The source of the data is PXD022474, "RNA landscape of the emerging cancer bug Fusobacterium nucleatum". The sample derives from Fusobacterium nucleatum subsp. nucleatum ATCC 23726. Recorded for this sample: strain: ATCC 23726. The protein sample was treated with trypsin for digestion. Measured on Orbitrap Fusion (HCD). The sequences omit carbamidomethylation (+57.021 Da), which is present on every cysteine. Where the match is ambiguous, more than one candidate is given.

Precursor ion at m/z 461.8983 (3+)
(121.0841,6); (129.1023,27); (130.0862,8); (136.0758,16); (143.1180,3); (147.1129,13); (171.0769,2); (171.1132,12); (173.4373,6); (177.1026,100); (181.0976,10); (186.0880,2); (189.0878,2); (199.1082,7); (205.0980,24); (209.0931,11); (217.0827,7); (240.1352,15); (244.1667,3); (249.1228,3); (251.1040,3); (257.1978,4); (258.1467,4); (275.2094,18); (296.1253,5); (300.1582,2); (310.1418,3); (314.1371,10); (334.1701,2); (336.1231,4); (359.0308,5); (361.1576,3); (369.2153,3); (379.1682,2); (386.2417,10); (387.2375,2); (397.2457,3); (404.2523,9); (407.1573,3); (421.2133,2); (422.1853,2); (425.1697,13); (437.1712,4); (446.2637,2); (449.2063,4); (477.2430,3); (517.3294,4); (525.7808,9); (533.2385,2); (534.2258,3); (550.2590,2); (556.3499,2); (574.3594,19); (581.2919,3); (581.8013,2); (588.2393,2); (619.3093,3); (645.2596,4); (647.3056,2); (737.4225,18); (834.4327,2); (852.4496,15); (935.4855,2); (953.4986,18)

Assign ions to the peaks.
y1 = 147.1129, y2 = 275.2094, y3 = 404.2523, y5 = 574.3594, y6 = 737.4225, y6 2+ = 369.2153, y7 = 852.4496, y8 = 953.4986, y9 2+ = 525.7808, b2 = 205.0980, y1-H2O = 129.1023, y1-NH3 = 130.0862, y2-H2O = 257.1978, y3-H2O = 386.2417, y5-H2O = 556.3499, y7-H2O = 834.4327, y8-H2O = 935.4855, y10-H2O 2+ = 581.2919, a2 = 177.1026, int. GI-CO = 143.1180, int. GI = 171.1132, int. PT-H2O = 181.0976, int. TD-CO = 189.0878, int. PT = 199.1082, int. TD = 217.0827, int. EK-H2O = 240.1352, int. EK = 258.1467, int. PTD-H2O = 296.1253, int. GIE = 300.1582, int. PTD = 314.1371, int. DYG = 336.1231, int. TDYG = 437.1712, int. DYGI = 449.2063, int. PTDYG = 534.2258, int. PTDYGI = 647.3056, Y immonium = 136.0758

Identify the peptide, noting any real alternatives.
1. GFEPTDYGIEKK (99%)

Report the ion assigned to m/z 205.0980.
The peak at m/z 205.0980 is assigned to b2, which represents the first 2 residues (GF), charge 1+.

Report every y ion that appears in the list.
y1, y2, y3, y5, y6, y7, y8 and y9.

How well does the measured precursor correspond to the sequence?
Theory gives m/z 461.8979; the error is then +0.9 ppm.

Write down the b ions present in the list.
b2.